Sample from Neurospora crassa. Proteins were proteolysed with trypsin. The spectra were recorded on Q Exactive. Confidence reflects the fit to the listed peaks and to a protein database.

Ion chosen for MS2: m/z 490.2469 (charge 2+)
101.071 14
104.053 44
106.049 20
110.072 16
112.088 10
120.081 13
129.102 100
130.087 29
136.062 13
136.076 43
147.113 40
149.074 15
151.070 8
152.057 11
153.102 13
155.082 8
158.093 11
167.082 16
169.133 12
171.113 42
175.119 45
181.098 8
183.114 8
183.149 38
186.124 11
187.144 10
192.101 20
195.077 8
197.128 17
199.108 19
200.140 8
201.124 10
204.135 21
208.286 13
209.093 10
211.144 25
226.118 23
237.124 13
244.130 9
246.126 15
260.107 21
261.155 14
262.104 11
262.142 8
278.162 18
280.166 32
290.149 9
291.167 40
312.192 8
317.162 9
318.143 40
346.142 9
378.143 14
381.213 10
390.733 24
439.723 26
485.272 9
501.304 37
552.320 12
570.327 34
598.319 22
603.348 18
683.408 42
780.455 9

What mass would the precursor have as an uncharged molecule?
That works out to 978.479 Da: (m/z − 1.00728) × 2.

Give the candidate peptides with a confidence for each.
TPLS[Phospho]PLSGK (confidence 0.99)

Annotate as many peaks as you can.
147.113 y1+
204.135 y2+
291.167 y3+
501.304 y5+
439.723 y8++
199.108 b2+
312.192 b3+
129.102 y1-H2O+
130.087 y1-NH3+
186.124 y2-H2O+
570.327 y6-H3PO4+
683.408 y7-H3PO4+
780.455 y8-H3PO4+
390.733 y8-H3PO4++
181.098 b2-H2O+
381.213 b4-H3PO4+
171.113 a2+
378.143 internal PLS[Phospho]

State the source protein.
PX domain-containing protein (NCU04585, Q1K654), residues 516 to 524.

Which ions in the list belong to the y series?
y1, y2, y3, y5 and y8.